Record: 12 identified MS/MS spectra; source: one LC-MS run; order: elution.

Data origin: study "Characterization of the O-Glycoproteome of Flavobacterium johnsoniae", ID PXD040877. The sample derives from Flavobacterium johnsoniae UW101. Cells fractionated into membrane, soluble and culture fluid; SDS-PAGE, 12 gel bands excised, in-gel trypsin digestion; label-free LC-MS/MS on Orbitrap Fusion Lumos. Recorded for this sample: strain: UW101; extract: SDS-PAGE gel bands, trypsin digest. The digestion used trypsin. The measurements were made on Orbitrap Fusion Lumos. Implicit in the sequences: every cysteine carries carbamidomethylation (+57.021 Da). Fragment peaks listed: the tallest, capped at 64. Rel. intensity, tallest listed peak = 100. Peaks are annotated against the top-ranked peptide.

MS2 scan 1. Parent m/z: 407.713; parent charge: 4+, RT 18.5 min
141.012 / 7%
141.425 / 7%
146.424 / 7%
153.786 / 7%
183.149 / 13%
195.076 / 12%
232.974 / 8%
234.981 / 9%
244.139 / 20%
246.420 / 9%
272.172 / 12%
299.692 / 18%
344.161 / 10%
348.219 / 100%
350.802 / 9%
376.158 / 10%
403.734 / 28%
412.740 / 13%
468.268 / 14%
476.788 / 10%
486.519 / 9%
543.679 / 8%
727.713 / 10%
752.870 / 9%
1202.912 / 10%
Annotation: 272.172 y2 +PR, 299.692 y5++ +IGR, 348.219 y6++ +P, 412.740 y7++ +E, 476.788 y8++ +K, 344.161 b8+++, 468.268 y4-NH3, 403.734 y7-H2O++
Match: EM[Oxidation]RENKEPIGRPR
Probability correct: 0.90
Theoretical neutral mass: 1626.8260 Da; Bonds covered: 5 of 12

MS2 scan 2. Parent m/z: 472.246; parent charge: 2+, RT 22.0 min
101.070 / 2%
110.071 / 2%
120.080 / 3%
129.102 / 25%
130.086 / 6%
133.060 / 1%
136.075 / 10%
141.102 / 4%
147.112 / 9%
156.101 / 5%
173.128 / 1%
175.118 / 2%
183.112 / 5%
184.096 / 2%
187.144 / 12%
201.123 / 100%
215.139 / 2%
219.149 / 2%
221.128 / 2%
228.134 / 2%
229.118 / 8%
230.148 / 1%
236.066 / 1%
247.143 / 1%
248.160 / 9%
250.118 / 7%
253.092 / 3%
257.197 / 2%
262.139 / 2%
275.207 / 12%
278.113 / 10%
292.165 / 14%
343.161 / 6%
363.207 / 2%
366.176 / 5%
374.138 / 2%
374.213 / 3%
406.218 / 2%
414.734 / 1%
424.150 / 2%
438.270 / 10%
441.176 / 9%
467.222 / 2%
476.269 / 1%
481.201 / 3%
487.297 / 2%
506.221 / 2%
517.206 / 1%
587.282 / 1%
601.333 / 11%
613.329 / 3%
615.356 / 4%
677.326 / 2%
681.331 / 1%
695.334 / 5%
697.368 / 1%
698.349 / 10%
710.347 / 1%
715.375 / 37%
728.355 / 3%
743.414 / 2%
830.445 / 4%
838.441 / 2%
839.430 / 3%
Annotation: 147.112 y1 +K, 275.207 y2 +K, 438.270 y3 +Y, 601.333 y4 +Y, 715.375 y5 +N, 414.734 y6++ +I, 229.118 b2 +DI, 343.161 b3 +N, 506.221 b4 +Y, 129.102 y1-H2O, 130.086 y1-NH3, 257.197 y2-H2O, 698.349 y5-NH3, 406.218 y6-NH3++, 201.123 a2, 228.134 internal IN, 250.118 internal NY-CO, 278.113 internal NY, 292.165 internal YK, 441.176 internal NYY, 136.075 Y immonium
Match: DINYYKK
Probability correct: 0.99
Theoretical neutral mass: 942.4811 Da; Bonds covered: 6 of 6

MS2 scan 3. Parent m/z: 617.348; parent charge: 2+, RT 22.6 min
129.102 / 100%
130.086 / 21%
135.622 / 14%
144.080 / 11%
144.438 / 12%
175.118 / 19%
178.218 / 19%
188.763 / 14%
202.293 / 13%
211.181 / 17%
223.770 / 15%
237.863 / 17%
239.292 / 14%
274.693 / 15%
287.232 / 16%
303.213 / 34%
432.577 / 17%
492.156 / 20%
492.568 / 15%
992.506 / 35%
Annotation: 175.118 y1 +R, 303.213 y2 +K, 992.506 y9
Match: KIFEGAAVDKR
Probability correct: 0.90
Theoretical neutral mass: 1232.6877 Da; Bonds covered: 3 of 10

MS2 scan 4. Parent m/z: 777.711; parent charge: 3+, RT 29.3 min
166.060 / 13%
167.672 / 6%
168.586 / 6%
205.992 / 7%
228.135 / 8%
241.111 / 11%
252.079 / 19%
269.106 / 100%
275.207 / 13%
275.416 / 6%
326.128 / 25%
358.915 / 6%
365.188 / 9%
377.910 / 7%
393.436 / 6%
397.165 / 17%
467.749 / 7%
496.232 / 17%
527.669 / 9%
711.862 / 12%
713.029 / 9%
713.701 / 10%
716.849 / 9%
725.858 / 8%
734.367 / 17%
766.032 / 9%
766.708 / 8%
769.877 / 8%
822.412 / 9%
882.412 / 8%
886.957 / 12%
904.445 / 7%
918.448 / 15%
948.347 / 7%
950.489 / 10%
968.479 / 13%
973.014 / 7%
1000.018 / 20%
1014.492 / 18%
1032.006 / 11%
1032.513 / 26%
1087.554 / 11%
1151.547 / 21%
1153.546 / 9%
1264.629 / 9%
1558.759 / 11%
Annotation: 275.207 y2 +KK, 1014.492 y8, 1151.547 y9 +H, 1264.629 y10 +L, 918.448 y17++, 1032.006 y20++ +GAV, 269.106 b2 +MH, 326.128 b3 +G, 397.165 b4 +A, 496.232 b5 +V, 882.412 b9, 950.489 y8-CH4SO, 1087.554 y9-CH4SO, 1000.018 y20-CH4SO++, 241.111 a2, 228.135 internal GAV, 1032.513 y20++ isotope
Match: MHGAVTLGDGGALHDVTNM[Oxidation]YKK
Probability correct: 0.90
Theoretical neutral mass: 2330.1147 Da; Bonds covered: 9 of 21

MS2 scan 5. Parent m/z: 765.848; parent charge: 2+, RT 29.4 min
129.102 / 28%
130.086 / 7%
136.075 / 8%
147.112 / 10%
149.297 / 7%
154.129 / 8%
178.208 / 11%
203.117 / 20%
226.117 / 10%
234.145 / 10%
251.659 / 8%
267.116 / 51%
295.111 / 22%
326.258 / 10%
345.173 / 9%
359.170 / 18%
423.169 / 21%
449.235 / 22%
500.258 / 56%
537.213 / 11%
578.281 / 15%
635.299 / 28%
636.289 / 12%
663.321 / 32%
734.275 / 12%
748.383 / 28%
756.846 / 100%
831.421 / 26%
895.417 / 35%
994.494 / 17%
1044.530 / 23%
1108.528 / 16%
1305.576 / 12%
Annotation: 147.112 y1 +K, 234.145 y2 +S, 449.235 y4 +TN, 578.281 y5 +E, 635.299 y6 +G, 748.383 y7 +L, 895.417 y8 +M[Oxidation], 994.494 y9 +V, 1108.528 y10 +N, 295.111 b2 +M[Oxidation]F, 423.169 b3 +Q, 537.213 b4 +N, 129.102 y1-H2O, 130.086 y1-NH3, 831.421 y8-CH4SO, 1044.530 y10-CH4SO, 359.170 b3-CH4SO, 267.116 a2, 756.846 p-H2O++
Match: M[Oxidation]FQNVM[Oxidation]LGETNSK
Probability correct: 0.99
Theoretical neutral mass: 1529.6854 Da; Bonds covered: 10 of 12

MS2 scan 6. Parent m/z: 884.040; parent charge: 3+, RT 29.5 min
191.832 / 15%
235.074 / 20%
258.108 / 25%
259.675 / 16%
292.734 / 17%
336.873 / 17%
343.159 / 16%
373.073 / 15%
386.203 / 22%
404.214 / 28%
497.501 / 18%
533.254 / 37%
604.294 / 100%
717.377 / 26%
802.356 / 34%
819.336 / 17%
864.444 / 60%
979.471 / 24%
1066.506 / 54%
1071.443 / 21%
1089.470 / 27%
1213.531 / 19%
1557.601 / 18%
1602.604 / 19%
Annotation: 404.214 y3 +QEK, 533.254 y4 +E, 604.294 y5 +A, 717.377 y6 +I, 864.444 y7 +F, 979.471 y8 +D, 1066.506 y9 +S, 1213.531 y10 +M[Oxidation], 802.356 b7, 1089.470 b10 +EGT, 386.203 y3-H2O, 235.074 internal SM[Oxidation], 258.108 internal EQ, 343.159 internal IND
Match: KSDEINDEGTNSM[Oxidation]M[Oxidation]SDFIAEQEK
Probability correct: 0.90
Theoretical neutral mass: 2649.1058 Da; Bonds covered: 10 of 22

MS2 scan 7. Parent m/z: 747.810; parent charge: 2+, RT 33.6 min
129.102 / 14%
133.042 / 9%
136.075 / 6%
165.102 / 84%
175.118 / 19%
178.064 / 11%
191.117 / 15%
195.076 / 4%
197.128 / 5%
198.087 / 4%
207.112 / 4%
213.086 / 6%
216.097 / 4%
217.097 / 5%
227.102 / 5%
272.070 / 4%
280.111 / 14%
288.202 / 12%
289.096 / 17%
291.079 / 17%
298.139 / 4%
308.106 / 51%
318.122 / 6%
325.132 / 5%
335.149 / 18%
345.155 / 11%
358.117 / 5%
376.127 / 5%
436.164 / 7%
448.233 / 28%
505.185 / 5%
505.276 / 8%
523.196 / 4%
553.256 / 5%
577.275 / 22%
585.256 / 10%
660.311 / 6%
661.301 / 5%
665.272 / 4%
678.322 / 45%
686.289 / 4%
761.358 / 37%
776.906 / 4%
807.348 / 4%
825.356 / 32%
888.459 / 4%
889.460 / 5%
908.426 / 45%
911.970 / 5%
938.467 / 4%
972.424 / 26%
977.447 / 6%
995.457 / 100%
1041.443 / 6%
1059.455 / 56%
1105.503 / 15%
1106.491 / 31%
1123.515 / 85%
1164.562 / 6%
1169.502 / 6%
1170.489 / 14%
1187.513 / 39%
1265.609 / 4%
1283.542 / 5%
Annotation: 175.118 y1 +R, 335.149 y2 +C, 448.233 y3 +L, 577.275 y4 +E, 678.322 y5 +T, 825.356 y6 +M[Oxidation], 972.424 y7 +F, 1059.455 y8 +S, 1187.513 y9 +Q, 308.106 b2 +FC, 436.164 b3 +Q, 523.196 b4 +S, 318.122 y2-NH3, 660.311 y5-H2O, 661.301 y5-NH3, 761.358 y6-CH4SO, 807.348 y6-H2O, 908.426 y7-CH4SO, 995.457 y8-CH4SO, 1041.443 y8-H2O, 1123.515 y9-CH4SO, 1169.502 y9-H2O, 1170.489 y9-NH3, 585.256 y9-H2O++, 1283.542 y10-CH4SO, 665.272 y10-H2O++, 505.185 b4-H2O, 280.111 a2, 198.087 internal QS-H2O, 216.097 internal QS, 289.096 internal CQ, 358.117 internal CQS-H2O, 376.127 internal CQS, 133.042 C(cam) immonium
Match: FCQSFM[Oxidation]TELCR
Probability correct: 0.99
Theoretical neutral mass: 1493.6101 Da; Bonds covered: 9 of 10

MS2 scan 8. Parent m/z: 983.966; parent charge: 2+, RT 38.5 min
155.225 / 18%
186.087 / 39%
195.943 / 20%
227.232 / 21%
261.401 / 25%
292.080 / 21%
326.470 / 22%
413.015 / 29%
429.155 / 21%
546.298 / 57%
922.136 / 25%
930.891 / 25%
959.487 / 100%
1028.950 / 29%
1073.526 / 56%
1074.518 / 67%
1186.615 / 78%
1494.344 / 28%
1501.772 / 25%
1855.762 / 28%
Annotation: 546.298 y6, 959.487 y10, 1073.526 y11 +N, 1186.615 y12 +L, 186.087 b2 +AN
Match: ANAYDM[Oxidation]VLNGNEIGGGSIR
Probability correct: 0.90
Theoretical neutral mass: 1965.9214 Da; Bonds covered: 5 of 18

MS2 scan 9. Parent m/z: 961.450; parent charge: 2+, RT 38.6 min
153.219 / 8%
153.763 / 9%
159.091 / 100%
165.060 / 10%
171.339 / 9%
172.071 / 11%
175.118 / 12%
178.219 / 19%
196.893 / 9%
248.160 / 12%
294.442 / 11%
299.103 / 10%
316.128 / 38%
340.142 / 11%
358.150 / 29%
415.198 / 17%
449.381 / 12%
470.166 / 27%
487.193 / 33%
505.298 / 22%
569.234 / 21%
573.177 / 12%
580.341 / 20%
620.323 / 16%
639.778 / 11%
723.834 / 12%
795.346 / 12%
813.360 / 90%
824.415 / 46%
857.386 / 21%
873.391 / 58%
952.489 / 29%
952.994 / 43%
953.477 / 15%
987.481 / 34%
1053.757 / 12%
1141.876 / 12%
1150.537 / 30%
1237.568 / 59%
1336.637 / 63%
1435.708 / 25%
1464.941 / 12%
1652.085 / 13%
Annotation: 248.160 y2 +TK, 505.298 y4 +EK, 620.323 y5 +D, 824.415 y7 +GF, 987.481 y8 +Y, 1150.537 y9 +Y, 1237.568 y10 +S, 1336.637 y11 +V, 1435.708 y12 +V, 172.071 b2 +GN, 358.150 b3 +W, 487.193 b4 +E, 340.142 b3-H2O, 470.166 b4-NH3, 569.234 b5-NH3, 316.128 internal WE, 415.198 internal WEV, 159.091 W immonium
Match: GNWEVVSYYGFDEKTK
Probability correct: 0.99
Theoretical neutral mass: 1920.8894 Da; Bonds covered: 11 of 15

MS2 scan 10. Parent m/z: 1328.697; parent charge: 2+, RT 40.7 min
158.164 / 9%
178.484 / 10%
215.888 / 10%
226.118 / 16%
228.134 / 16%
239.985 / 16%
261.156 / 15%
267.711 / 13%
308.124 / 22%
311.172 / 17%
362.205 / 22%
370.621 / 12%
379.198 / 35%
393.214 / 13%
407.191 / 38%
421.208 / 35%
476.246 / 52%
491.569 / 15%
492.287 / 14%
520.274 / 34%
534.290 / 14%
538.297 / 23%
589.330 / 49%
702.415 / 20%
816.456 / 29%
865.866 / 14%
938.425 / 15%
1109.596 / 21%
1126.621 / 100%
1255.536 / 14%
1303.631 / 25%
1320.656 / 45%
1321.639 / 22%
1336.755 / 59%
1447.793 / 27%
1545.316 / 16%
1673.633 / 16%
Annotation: 261.156 y2 +NK, 362.205 y3 +T, 476.246 y4 +N, 589.330 y5 +I, 702.415 y6 +I, 816.456 y7 +N, 1126.621 y10 +PNV, 1336.755 y12 +PL, 407.191 b4, 520.274 b5 +I, 1320.656 b12, 1109.596 y10-NH3, 1447.793 y13-NH3, 226.118 b3-H2O, 1303.631 b12-NH3, 379.198 a4, 228.134 internal IN, 308.124 internal SGY, 311.172 internal PNV, 421.208 internal SGYI, 538.297 internal PNVNI
Match: VSGYIINDDSKQPLPNVNIINTNK
Probability correct: 0.90
Theoretical neutral mass: 2655.3868 Da; Bonds covered: 10 of 23

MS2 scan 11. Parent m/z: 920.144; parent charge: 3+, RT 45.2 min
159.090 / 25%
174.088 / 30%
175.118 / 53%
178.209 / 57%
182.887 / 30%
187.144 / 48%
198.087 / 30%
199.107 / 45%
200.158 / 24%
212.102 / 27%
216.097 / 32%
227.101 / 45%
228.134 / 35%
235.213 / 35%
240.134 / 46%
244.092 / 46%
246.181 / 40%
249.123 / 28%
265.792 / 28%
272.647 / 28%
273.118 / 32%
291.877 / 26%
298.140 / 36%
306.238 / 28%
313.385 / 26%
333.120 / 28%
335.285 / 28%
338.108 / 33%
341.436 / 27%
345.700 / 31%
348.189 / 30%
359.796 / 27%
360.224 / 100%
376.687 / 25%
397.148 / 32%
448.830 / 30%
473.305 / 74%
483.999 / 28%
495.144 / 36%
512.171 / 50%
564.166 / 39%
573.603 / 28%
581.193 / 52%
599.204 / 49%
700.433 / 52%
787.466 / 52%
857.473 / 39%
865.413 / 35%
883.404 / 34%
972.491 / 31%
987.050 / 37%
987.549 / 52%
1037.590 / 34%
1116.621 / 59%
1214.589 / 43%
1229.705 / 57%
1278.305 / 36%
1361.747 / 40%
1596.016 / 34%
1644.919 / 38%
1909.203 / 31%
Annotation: 246.181 y2 +VK, 360.224 y3 +N, 473.305 y4 +I, 700.433 y6 +NI, 787.466 y7 +S, 1116.621 y10 +TDI, 1229.705 y11 +L, 1644.919 y15, 987.050 y19++, 244.092 b2 +QD, 397.148 b4-H2O, 512.171 b5-NH3, 599.204 b6-NH3, 216.097 a2, 273.118 a3, 228.134 internal GGI, 987.549 y19++ isotope
Match: QDGNNSAVTGGIGTEKLTDISNIINVK
Probability correct: 0.90
Theoretical neutral mass: 2757.4145 Da; Bonds covered: 10 of 26

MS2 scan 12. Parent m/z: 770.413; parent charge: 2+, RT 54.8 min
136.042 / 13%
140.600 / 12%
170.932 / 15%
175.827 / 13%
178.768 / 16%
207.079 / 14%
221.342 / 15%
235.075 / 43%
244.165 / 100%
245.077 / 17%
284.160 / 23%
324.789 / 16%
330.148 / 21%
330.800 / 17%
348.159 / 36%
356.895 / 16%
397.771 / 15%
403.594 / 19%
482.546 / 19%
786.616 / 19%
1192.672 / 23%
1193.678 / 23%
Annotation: 244.165 y2 +PK, 1192.672 y10, 235.075 b2 +M[Oxidation]S, 348.159 b3 +I, 284.160 b3-CH4SO, 330.148 b3-H2O, 207.079 a2, 1193.678 y10 isotope
Match: M[Oxidation]SINSIFQFLVPK
Probability correct: 0.90
Theoretical neutral mass: 1538.8167 Da; Bonds covered: 3 of 12